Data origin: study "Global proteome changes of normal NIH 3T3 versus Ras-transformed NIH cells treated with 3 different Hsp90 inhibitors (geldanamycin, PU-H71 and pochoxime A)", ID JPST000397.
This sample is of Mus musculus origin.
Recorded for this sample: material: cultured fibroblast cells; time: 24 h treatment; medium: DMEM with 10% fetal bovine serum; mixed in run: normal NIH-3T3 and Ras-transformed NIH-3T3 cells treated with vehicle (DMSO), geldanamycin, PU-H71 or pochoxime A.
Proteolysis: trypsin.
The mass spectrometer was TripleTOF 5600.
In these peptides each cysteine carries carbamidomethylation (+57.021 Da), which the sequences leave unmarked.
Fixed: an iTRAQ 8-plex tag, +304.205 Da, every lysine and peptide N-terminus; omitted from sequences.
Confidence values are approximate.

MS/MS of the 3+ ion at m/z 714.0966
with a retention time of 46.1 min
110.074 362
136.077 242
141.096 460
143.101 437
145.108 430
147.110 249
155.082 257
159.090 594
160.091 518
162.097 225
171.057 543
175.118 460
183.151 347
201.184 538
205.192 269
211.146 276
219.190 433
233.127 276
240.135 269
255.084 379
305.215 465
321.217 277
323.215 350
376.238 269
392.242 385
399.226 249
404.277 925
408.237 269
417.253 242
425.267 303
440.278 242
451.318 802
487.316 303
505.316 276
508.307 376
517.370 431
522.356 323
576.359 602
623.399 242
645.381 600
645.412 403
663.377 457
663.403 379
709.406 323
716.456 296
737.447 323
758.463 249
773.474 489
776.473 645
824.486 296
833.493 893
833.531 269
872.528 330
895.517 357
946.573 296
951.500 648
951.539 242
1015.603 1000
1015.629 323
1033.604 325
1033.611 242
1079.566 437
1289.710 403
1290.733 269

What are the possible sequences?
SLASLGLSLVASGGTAK (prob. 99%)

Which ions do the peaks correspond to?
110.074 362 [n/a]
136.077 242 [n/a]
141.096 460 [n/a]
143.101 437 [n/a]
145.108 430 [n/a]
147.110 249 [n/a]
155.082 257 [n/a]
159.090 594 [n/a]
160.091 518 [n/a]
162.097 225 [n/a]
171.057 543 [n/a]
175.118 460 [n/a]
183.151 347 [n/a]
201.184 538 [n/a]
205.192 269 [n/a]
211.146 276 [n/a]
219.190 433 [n/a]
233.127 276 [n/a]
240.135 269 [n/a]
255.084 379 [n/a]
305.215 465 [n/a]
321.217 277 [n/a]
323.215 350 [n/a]
376.238 269 [n/a]
392.242 385 [b1]
399.226 249 [n/a]
404.277 925 [n/a]
408.237 269 [n/a]
417.253 242 [n/a]
425.267 303 [n/a]
440.278 242 [n/a]
451.318 802 [y1]
487.316 303 [b2-H2O]
505.316 276 [b2]
508.307 376 [n/a]
517.370 431 [n/a]
522.356 323 [y2]
576.359 602 [b3]
623.399 242 [y3]
645.381 600 [b4-H2O]
645.412 403 [n/a]
663.377 457 [n/a]
663.403 379 [b4]
709.406 323 [n/a]
716.456 296 [n/a]
737.447 323 [y5]
758.463 249 [b5-H2O]
773.474 489 [n/a]
776.473 645 [b5]
824.486 296 [y6]
833.493 893 [b6]
833.531 269 [n/a]
872.528 330 [n/a]
895.517 357 [y7]
946.573 296 [b7]
951.500 648 [n/a]
951.539 242 [n/a]
1015.603 1000 [b8-H2O]
1015.629 323 [n/a]
1033.604 325 [n/a]
1033.611 242 [b8]
1079.566 437 [n/a]
1289.710 403 [n/a]
1290.733 269 [y11-NH3]

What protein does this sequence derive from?
Bifunctional purine biosynthesis protein ATIC (Atic, Q9CWJ9), residues 23 to 39.